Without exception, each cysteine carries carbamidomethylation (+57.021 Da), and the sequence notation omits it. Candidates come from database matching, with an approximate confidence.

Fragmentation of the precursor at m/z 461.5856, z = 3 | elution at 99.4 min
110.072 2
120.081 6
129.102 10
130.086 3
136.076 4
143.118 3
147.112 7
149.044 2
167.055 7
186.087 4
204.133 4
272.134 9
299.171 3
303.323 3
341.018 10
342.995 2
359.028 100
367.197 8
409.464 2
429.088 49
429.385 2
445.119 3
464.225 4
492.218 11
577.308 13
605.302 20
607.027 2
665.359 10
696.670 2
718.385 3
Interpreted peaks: 147.112 = y1 +K, 204.133 = y2 +G, 367.197 = y3 +Y, 665.359 = y6 +ANI, 272.134 = b2 +RD, 492.218 = b4 +GY, 605.302 = b5 +L, 718.385 = b6 +I, 129.102 = y1-H2O, 130.086 = y1-NH3, 464.225 = a4, 577.308 = a5, 299.171 = int. IAN, 136.076 = Imm-Y
Candidate peptides: {"RDGYLIANIYGK": 0.99}
Modified residues: none; Elemental formula: C63H99N17O18; Monoisotopic mass: 1381.7354 Da; Error: -0.3 ppm; Share of listed intensity explained: 35%; Backbone bonds with an ion: 7 of 11

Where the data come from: The specimen is from Nautilia sp. PV-1. Sample conditions: strain: PV-1; material: cells; genome: NZ_CP026530. Cleavage enzyme: trypsin. The experiment used Q Exactive HF as its mass spectrometer.